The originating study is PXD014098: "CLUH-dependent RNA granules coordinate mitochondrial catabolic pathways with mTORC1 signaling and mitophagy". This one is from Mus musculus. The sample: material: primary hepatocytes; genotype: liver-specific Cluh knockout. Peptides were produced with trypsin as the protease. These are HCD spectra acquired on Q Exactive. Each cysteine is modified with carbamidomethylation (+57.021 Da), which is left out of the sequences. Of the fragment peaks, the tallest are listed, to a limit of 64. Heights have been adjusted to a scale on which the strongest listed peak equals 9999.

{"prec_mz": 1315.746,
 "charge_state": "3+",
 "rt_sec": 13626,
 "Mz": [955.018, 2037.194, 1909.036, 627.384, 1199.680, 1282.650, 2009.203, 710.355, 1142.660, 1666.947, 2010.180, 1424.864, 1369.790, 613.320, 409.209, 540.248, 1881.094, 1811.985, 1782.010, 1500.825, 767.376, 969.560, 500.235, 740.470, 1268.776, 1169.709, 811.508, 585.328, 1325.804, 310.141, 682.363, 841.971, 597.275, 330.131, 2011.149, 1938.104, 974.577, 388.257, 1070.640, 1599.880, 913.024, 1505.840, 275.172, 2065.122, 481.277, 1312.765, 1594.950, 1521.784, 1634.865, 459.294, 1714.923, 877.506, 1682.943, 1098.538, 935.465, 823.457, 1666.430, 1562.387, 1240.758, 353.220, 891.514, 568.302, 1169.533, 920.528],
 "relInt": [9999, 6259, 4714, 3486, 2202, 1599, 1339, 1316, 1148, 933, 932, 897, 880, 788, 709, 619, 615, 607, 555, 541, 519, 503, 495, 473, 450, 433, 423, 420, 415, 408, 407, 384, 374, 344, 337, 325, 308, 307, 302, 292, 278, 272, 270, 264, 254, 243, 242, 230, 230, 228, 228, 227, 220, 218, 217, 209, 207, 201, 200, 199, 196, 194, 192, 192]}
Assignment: AEELGLPILGVLRSYAVVGVPPDVMGIGPAYAIPAALQK (prob. 90%)
Mods: none
Chemical formula: C183H298N44O50S
Monoisotopic mass: 3944.1849 Da
Intensity explained: 77%
Measured neutral mass: 3944.216 Da
Fragment assignments:
| m/z | ion |
|---|---|
| 275.17 | y2 |
| 388.26 | y3 |
| 459.29 | y4 |
| 627.38 | y6 |
| 740.47 | y7 |
| 811.51 | y8 |
| 974.58 | y9 |
| 1142.66 | y11 |
| 1199.68 | y12 |
| 1312.77 | y13 |
| 1369.79 | y14 |
| 1500.83 | y15 |
| 1714.92 | y17 |
| 1811.99 | y18 |
| 1909.04 | y19 |
| 955.02 | y19++ |
| 2065.12 | y21 |
| 1666.95 | y33++ |
| 330.13 | b3 |
| 500.24 | b5 |
| 613.32 | b6 |
| 823.46 | b8 |
| 1682.94 | b16 |
| 841.97 | b16++ |
| 1782.01 | b17 |
| 891.51 | b17++ |
| 1881.09 | b18 |
| 1938.10 | b19 |
| 969.56 | b19++ |
| 2037.19 | b20 |
| 585.33 | a6 |
| 310.14 | internal PPD |
| 353.22 | internal VGVP |
| 409.21 | internal VPPD |
| 481.28 | internal PAALQ |
| 540.25 | internal PPDVM |
| 597.28 | internal PPDVMG |